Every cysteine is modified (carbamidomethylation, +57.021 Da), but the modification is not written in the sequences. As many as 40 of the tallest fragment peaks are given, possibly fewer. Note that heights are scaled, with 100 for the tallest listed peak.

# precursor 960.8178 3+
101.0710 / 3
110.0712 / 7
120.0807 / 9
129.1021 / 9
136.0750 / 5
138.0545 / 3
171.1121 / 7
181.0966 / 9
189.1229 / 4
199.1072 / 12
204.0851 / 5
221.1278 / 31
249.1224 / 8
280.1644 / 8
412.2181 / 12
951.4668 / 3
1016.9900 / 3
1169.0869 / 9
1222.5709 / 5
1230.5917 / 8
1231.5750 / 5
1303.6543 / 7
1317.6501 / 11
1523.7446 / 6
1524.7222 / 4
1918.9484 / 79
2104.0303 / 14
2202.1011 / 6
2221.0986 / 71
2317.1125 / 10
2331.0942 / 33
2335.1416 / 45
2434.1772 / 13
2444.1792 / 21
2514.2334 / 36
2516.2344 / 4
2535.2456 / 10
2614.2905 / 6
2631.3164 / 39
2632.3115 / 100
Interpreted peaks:
* 189.12 = y2
* 1230.59 = y12
* 1523.74 = y15
* 2221.10 = y22
* 2335.14 = y23
* 2535.25 = y25
* 2632.31 = y26
* 249.12 = b2
* 171.11 = y2-H2O
* 2614.29 = y26-H2O
* 221.13 = a2
* 181.10 = int PT-H2O
* 199.11 = int PT
* 412.22 = int PTVN
* 110.07 = immonium H
* 120.08 = immonium F
Leading candidate: TFPTVNPTTGEVIGHVAEGDRADVDLAV (confidence 0.90)
Mods: none | Theoretical neutral mass: 2879.4301 Da | Precursor error: +0.5 ppm | Bonds covered: 7 of 27 | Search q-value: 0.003 | Measured neutral mass: 2879.432 Da | Termini: one end was not made by the enzyme

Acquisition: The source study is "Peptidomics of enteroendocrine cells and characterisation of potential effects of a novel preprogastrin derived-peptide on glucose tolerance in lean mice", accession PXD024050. This sample is of Mus musculus origin. The proteins underwent trypsin digestion. The spectra were recorded on Q Exactive.